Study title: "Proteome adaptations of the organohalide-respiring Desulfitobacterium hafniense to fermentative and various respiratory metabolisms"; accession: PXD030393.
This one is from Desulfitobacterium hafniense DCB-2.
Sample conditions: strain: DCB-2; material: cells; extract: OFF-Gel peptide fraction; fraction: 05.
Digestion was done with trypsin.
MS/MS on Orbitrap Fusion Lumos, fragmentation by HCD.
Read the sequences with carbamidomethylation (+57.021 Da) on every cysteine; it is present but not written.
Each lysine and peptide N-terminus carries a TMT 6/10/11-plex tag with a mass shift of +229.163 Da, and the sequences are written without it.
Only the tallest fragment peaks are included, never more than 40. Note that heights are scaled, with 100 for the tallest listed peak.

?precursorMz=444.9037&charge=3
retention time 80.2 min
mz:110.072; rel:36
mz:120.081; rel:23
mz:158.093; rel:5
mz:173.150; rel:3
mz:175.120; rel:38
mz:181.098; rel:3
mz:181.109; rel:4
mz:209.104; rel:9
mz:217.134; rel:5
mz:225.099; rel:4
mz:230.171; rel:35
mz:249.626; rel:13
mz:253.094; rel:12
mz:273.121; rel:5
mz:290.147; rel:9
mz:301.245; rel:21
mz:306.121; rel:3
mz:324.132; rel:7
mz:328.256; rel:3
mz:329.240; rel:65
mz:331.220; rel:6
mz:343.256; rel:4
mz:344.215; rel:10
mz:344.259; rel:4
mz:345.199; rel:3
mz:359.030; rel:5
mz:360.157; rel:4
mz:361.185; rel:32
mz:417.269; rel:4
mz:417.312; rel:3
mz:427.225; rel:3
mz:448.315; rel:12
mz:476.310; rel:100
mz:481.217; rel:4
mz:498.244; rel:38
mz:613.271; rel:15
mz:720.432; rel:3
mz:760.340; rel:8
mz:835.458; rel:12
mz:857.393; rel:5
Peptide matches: {"VFPFDHADR": "99%"}
PTMs: only the fixed ones; Precursor mass error: +5.1 ppm; Matched intensity: 90%; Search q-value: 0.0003; Protein: Superfamily I DNA/RNA helicase (Dhaf_0634, B8FV53); Species: Desulfitobacterium hafniense
Ions assigned: 110.072 is H immonium; 120.081 is F immonium; 158.093 is y1-NH3; 175.120 is y1; 181.098 is y3^2; 181.109 is internal HA-CO; 209.104 is internal HA; 225.099 is internal DH-CO; 230.171 is intact tag; 249.626 is y4^2; 253.094 is internal DH; 273.121 is y2-NH3; 290.147 is y2; 301.245 is a1; 324.132 is internal DHA; 329.240 is b1; 360.157 is internal PFD; 361.185 is y3; 448.315 is a2; 476.310 is b2; 481.217 is y4-NH3; 498.244 is y4; 613.271 is y5; 720.432 is b4; 760.340 is y6; 835.458 is b5; 857.393 is y7